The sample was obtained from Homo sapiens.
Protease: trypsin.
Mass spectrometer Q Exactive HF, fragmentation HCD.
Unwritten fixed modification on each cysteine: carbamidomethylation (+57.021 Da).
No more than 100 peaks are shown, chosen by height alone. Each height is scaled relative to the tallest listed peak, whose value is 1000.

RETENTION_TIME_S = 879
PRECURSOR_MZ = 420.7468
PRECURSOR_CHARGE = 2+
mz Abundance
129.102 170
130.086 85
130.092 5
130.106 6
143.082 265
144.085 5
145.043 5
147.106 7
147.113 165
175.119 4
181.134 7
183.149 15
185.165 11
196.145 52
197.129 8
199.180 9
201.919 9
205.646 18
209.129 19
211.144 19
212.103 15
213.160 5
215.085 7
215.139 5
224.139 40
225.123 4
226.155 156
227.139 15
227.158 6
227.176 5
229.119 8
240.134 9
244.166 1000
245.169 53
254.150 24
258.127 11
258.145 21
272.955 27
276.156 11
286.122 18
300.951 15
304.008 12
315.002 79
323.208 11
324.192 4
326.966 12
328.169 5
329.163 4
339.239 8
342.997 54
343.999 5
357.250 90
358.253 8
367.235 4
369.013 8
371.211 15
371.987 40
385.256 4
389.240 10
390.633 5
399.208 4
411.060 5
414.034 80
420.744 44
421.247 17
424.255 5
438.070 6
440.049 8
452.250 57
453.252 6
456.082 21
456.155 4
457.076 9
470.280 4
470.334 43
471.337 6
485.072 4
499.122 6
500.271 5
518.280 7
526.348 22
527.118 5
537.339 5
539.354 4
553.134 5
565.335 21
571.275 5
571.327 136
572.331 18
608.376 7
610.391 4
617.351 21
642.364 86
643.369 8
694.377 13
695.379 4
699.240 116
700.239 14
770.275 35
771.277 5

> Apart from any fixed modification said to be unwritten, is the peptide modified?
The answer is no.

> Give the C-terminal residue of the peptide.
It is lysine (K).

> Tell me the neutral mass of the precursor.
That works out to 839.479 Da: (m/z − 1.00728) × 2.

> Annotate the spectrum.
129.10 y(1)-H2O | 130.09 y(1)-NH3 | 130.11 y(1)-H2O iso1 | 147.11 y(1) | 209.13 b(2)-NH3 | 226.16 b(2) | 227.16 b(2) iso1 | 258.15 y(2)-H2O | 276.16 y(2) | 339.24 b(3) | 420.74 prec 2+ | 421.25 prec 2+ iso1 | 537.34 a(5) | 565.34 b(5) | 694.38 b(6) | 695.38 b(6) iso1

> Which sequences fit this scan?
KPLPEEK
Probability: 85%
Close rivals: another sequence or form (prob. 15%)